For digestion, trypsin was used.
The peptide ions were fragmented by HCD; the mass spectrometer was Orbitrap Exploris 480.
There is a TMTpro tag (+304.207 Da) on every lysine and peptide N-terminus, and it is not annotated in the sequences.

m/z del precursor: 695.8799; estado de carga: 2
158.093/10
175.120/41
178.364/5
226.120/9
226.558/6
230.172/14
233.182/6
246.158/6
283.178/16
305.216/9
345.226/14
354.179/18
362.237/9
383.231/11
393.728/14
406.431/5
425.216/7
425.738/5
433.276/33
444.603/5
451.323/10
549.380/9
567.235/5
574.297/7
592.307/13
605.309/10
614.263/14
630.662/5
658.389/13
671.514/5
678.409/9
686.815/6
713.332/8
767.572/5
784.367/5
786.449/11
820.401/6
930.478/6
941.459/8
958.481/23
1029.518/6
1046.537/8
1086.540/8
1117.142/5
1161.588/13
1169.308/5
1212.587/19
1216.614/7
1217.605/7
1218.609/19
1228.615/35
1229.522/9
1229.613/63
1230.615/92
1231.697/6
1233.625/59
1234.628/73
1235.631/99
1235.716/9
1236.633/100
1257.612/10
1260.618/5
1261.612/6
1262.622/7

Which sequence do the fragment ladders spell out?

The precursor appears at m/z 695.8799 with charge 2+; its neutral mass is 1389.745 Da.

For the y series, read from the C-terminus and start from water plus a proton (19.018):
y1 175.120: +156.102 = R
y2 246.158: +71.038 = A
y3 345.226: +99.068 = V
y5 605.309: +260.083 = a gap that may be E + M (this step gives no order)
y? 958.481: +353.172 = residues left unassigned
y? 1029.518: +71.037 = A
Last y ion to whole peptide (MH+): 361.23 = G with the terminal +304.21

Reading the b ions from the N-terminus, with a proton (1.007) as the start:
b1 362.237: +361.230 = G with the terminal +304.21
b2 433.276: +71.039 = A
b4 658.389: +225.113 = a gap that may be P + Q (this step gives no order)
b5 786.449: +128.060 = Q
b7 1046.537: +260.088 = a gap that may be E + M (this step gives no order)
(MH+ - H2O) less the final b ion: 326.20 = residues left unassigned

These singly charged ions give only part of the sequence: GA<225.113>Q<260.088>VAR.

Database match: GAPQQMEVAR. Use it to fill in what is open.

PQ weighs 225.111, for the gap of 225.113.
ME weighs 260.083, for the gap of 260.088.
Whole peptide: calculated 1389.736 Da, measured 1389.745.

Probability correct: 99%
Peak identities: 158.093 = y1-NH3; 175.120 = y1; 246.158 = y2; 305.216 = tag ion; 345.226 = y3; 362.237 = b1; 433.276 = b2; 605.309 = y5; 658.389 = b4; 786.449 = b5; 941.459 = y8-NH3; 958.481 = y8; 1029.518 = y9; 1046.537 = b7